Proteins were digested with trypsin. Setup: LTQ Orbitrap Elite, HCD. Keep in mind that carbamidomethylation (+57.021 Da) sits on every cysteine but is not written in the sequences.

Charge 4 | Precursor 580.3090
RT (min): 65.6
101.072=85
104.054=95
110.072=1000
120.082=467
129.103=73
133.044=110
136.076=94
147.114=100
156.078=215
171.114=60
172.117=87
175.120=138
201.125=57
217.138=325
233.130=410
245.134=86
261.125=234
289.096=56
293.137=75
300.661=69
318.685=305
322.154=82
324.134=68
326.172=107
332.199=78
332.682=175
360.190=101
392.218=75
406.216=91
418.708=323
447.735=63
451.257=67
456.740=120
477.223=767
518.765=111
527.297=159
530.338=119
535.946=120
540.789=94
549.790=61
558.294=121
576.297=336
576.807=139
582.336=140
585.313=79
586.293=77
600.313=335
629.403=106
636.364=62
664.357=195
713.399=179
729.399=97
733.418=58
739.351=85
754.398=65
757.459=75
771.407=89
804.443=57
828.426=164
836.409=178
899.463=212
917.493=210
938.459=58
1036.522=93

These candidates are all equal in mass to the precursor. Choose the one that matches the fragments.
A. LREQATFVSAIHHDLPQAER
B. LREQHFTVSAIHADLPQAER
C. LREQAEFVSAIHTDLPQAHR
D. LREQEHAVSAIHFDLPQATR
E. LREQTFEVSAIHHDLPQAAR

B fits best.

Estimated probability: 99%
Fragment assignments:
- 110.072: imm(H)
- 120.082: imm(F)
- 600.313: y5
- 899.463: y8
- 664.357: b5
- 713.399: y6
- 332.682: b5^2
- 828.426: y7
- 527.297: b4
- 175.120: y1
- 456.740: b7^2
- 535.946: b14^3
- 518.765: y9^2
- 326.172: internal DLP
- 540.789: b9-H2O^2
- 1036.522: y9
- 406.216: b6^2
- 101.072: imm(Q)
- 585.313: b10^2
- 300.661: y5^2
- 324.134: internal HAD
- 754.398: y14^2
- 447.735: b7-H2O^2
- 636.364: a5
- 549.790: b9^2
- 201.125: internal TV